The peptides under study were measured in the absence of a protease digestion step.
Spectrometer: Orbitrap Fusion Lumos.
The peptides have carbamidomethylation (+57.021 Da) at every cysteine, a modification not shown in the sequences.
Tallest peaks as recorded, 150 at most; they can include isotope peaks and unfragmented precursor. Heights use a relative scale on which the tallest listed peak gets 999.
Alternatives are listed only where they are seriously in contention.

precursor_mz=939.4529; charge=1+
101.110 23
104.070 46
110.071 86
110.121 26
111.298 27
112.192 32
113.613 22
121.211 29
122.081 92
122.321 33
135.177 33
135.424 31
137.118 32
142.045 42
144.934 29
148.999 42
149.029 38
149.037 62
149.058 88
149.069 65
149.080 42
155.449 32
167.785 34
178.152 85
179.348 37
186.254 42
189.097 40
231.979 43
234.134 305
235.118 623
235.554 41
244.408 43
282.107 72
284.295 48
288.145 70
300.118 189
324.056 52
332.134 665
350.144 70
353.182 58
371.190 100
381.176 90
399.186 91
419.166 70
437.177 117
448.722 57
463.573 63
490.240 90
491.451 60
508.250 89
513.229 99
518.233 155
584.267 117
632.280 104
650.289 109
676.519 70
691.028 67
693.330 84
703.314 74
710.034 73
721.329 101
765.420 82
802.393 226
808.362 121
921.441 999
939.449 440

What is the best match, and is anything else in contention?
HPDSVNASL
Confidence: 99%

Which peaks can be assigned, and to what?
110.071 imm H, 235.118 b2+, 282.107 internal PDS-H2O, 300.118 internal PDS, 350.144 b3+, 399.186 internal PDSV, 419.166 b4-H2O+, 437.177 b4+, 513.229 internal PDSVN, 518.233 b5-H2O+, 584.267 internal PDSVNA, 632.280 b6-H2O+, 650.289 b6+, 693.330 a7+, 703.314 b7-H2O+, 721.329 b7+, 802.393 y8+, 808.362 b8+, 921.441 parent-H2O+, 939.449 parent+

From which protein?
Rho GTPase-activating protein 11A (ARHGAP11A, Q6P4F7), residues 934 to 942.

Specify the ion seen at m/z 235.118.
Identity of m/z 235.118: b2+ - the first 2 residues (HP), charge 1+.

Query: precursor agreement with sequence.
The m/z should be 939.4530 in theory, so the error is -0.1 ppm.